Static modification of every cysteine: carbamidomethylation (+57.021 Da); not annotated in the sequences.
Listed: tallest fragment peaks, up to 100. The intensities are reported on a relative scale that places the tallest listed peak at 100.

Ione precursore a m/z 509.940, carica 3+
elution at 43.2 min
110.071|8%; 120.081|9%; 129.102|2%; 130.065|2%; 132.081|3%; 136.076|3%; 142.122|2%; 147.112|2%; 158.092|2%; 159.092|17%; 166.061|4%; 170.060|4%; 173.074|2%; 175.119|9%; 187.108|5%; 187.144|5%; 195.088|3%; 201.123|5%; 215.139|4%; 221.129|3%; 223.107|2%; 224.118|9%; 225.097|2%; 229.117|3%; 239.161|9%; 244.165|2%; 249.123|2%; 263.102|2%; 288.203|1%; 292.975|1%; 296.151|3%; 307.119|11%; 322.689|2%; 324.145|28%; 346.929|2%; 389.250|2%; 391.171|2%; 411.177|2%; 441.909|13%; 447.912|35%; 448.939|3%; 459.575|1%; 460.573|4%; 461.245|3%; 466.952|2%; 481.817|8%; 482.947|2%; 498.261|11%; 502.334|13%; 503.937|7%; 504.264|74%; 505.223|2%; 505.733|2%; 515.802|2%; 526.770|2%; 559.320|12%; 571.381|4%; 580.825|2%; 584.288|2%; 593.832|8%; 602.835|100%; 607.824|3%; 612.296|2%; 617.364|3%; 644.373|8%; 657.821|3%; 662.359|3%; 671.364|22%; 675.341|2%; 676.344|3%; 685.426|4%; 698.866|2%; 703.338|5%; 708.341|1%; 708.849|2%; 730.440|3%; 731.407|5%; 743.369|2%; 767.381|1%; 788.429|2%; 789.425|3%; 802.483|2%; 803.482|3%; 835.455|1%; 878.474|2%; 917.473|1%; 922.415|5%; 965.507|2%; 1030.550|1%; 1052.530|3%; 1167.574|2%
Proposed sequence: WHSSSGRLDLTLR
Estimated probability: 0.99
Also possible: none
Calculated mass: 1526.7954 Da; Explained intensity: 64%; Cleavages seen: 10 of 12; Protein match: Solute carrier family 22 member 6 (SLC22A6, Q4U2R8); Protein's organism: Homo sapiens; Neutral mass: 1526.798 Da
Assigned peaks:
110.07  imm H
158.09  y1-17
159.09  imm W
175.12  y1
187.14  internal-LT-28
201.12  internal-LD-28
215.14  internal-LT
225.10  internal-HS
229.12  internal-LD
288.20  y2
296.15  a2
324.15  b2
389.25  y3
391.17  b7-17^2+
411.18  b3
447.91  y12^3+
502.33  y4
503.94  parent-18^3+
504.26  parent-17^3+
505.22  b9-17^2+
515.80  y9^2+
559.32  y10^2+
593.83  y11-18^2+
602.84  y11^2+
612.30  b11-17^2+
617.36  y5
662.36  y12-18^2+
671.36  y12^2+
730.44  y6

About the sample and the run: Species sampled: Homo sapiens. The proteins were cleaved with trypsin. Fragmentation | HCD.